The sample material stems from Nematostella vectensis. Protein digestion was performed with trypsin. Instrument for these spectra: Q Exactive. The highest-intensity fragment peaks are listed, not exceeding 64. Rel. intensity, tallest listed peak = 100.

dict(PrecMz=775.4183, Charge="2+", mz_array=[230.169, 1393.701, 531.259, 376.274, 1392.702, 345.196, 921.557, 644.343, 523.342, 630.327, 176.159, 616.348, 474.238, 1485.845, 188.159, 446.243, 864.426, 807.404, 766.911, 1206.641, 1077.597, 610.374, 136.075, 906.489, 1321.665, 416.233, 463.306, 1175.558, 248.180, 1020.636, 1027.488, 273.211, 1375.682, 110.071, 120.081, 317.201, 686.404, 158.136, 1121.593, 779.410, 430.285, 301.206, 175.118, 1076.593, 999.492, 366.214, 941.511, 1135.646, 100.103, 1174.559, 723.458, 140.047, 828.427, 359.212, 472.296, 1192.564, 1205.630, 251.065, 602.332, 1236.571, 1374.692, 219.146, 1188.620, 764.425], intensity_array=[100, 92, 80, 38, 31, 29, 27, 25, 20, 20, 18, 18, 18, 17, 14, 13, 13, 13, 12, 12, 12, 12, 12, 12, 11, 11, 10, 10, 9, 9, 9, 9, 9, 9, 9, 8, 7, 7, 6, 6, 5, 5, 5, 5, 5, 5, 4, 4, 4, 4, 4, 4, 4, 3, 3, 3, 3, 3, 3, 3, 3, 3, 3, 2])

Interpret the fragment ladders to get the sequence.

The precursor ion at m/z 775.4183 carries charge 2+, so its neutral mass is 1548.822 Da.

From a start of water plus a proton (19.018), the y ions read from the C-terminal end:
y1 376.274: +357.256 = K(+229.16)
y2 523.342: +147.068 = F
y3 686.404: +163.062 = Y
y5 906.489: +220.085 = maybe G + Y; order not shown
y7 1076.593: +170.104 = maybe A + V, or G + L/I; order not shown
y8 1205.630: +129.037 = E
Delta mass, final y ion to intact peptide (MH+): 344.20 = D with the terminal +229.16

b series (read from the N-terminus; start 1.007, a proton):
b1 345.196: +344.189 = D with the terminal +229.16
b2 474.238: +129.042 = E
b3 531.259: +57.021 = G
b4 644.343: +113.084 = L/I
b5 807.404: +163.061 = Y
b6 864.426: +57.022 = G
b7 1027.488: +163.062 = Y
b8 1174.559: +147.071 = F
From the final b ion to the whole peptide (MH+ minus water): 357.26 = K(+229.16)

Record: peptide [TMT6plex]-DEGLYGYFK[TMT6plex], matched; mass 1548.823 Da, calculated. Telling L from I takes more than these masses.

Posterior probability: 0.99
Fragment ions: y1 = 376.274 | y2 = 523.342 | y3 = 686.404 | y5 = 906.489 | y7 = 1076.593 | y8 = 1205.630 | b1 = 345.196 | b2 = 474.238 | b3 = 531.259 | b4 = 644.343 | b5 = 807.404 | b6 = 864.426 | b7 = 1027.488 | b8 = 1174.559 | a1 = 317.201 | a2 = 446.243 | a4 = 616.348 | a5 = 779.410 | a7 = 999.492 | Imm-F = 120.081 | Imm-Y = 136.075 | cleaved tag = 230.169